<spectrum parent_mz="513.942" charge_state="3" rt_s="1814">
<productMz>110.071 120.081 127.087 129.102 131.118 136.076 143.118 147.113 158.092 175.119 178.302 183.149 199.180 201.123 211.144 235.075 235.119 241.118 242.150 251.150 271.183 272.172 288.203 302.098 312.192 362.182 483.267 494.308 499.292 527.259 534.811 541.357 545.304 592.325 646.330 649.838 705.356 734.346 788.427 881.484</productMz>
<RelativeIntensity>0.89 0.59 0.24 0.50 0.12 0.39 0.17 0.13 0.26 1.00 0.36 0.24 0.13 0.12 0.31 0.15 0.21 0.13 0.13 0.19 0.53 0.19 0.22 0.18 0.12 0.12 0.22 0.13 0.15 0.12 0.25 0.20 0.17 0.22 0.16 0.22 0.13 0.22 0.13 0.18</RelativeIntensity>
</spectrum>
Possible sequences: {"IQDDAVELDLRPR": 0.99}
Formula: C65H110N20O23; Calculated mass: 1538.8053 Da; Intensity explained: 36%; Neutral mass: 1538.804 Da; Order taken from the database: I1-Q2, V6-D9, L10-R11
Interpreted peaks: 158.09 = y1-NH3, 175.12 = y1, 242.15 = b2, 271.18 = y4 2+, 272.17 = y2, 302.10 = internal DDA, 499.29 = y8 2+, 534.81 = y9 2+, 541.36 = y4, 592.33 = y10 2+, 649.84 = y11 2+, 705.36 = y12-NH3 2+, 881.48 = y7-NH3

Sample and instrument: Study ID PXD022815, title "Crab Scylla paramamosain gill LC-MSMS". The sample comes from Scylla paramamosain. Protease used: trypsin. Mass spectrometer: Orbitrap Fusion Lumos. Fragmentation method: HCD.